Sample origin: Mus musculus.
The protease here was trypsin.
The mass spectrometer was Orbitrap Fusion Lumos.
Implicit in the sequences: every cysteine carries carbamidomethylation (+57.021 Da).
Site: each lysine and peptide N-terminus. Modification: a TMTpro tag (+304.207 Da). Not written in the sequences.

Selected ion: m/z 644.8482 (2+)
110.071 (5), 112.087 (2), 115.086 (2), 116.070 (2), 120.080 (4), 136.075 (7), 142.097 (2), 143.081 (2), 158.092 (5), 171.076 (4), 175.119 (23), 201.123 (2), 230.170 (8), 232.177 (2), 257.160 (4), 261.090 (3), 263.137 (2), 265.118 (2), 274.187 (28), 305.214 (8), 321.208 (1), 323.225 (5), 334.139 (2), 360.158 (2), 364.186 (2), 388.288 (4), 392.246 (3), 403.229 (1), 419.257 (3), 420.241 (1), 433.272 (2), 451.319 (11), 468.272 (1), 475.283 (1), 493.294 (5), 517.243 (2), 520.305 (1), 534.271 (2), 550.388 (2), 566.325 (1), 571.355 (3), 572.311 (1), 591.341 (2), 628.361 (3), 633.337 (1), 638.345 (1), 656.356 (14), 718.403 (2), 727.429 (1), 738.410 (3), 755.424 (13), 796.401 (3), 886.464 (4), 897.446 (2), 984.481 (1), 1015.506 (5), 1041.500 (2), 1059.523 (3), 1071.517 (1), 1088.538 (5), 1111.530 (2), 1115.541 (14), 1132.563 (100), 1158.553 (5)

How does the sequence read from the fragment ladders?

Charge 2+ and m/z 644.8482 put the neutral mass of the precursor at 1287.682 Da.

The y-ion series, read from the C-terminus, with a start of 19.018 (water plus a proton):
y1 175.119: +156.101 = R
y2 274.187: +99.068 = V
y3 403.229: +129.042 = E
y4 534.271: +131.042 = M
y5 633.337: +99.066 = V
y6 796.401: +163.064 = Y
y7 897.446: +101.045 = T
Last y ion to whole peptide (MH+): 391.24 = S with the terminal +304.21

b ladder (N-terminus first), start = proton (1.007):
b1 392.246: +391.239 = S with the terminal +304.21
b2 493.294: +101.048 = T
b3 656.356: +163.062 = Y
b4 755.424: +99.068 = V
b5 886.464: +131.040 = M
b6 1015.506: +129.042 = E
From the final b ion to the whole peptide (MH+ minus water): 255.17 = maybe R + V; order not shown

STYVMEVR matches; calculated mass 1287.682 Da.

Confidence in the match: secure, 99%
Explained peaks:
ion	m/z
y2	274.187
y1	175.119
b3	656.356
b4	755.424
cleaved tag	305.214
Imm-Y	136.075
y1-NH3	158.092
b2	493.294
b6	1015.506
b5	886.464
y2-NH3	257.160
b1	392.246
a3	628.361
y6	796.401
int VME	360.158
y7	897.446
int TYV	364.186
y4-NH3	517.243
y4	534.271
Imm-R-NH3	112.087
a4	727.429
y5	633.337
b3-H2O	638.345
b2-H2O	475.283
y3	403.229